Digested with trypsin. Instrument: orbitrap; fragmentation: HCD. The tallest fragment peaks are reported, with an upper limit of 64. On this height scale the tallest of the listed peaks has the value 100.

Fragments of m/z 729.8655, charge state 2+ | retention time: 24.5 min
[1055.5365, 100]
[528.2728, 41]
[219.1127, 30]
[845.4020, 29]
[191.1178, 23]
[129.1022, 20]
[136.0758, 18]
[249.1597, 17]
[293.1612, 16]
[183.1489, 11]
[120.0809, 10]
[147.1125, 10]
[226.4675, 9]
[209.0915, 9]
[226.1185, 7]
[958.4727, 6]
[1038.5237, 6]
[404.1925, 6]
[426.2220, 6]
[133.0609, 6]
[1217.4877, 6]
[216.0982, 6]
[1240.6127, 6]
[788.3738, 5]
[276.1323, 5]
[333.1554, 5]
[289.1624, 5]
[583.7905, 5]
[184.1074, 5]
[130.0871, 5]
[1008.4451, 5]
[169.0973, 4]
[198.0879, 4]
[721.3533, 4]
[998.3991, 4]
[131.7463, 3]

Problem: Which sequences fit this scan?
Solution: {"AFGQPIGSFQHNR": "99%"}

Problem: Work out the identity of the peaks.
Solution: 289.1624 y2, 426.2220 y3, 788.3738 y6, 845.4020 y7, 958.4727 y8, 1055.5365 y9, 528.2728 y9^2+, 1240.6127 y11, 219.1127 b2, 276.1323 b3, 404.1925 b4, 1038.5237 y9-NH3, 583.7905 y10-NH3^2+, 191.1178 a2, 721.3533 p-NH3^2+, 226.1185 int(QP), 333.1554 int(FGQ), 120.0809 imm. F

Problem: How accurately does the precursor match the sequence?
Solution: The m/z calculates to 729.8655, so the error is 0.0 ppm.

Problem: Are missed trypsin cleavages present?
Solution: Missed sites: 0.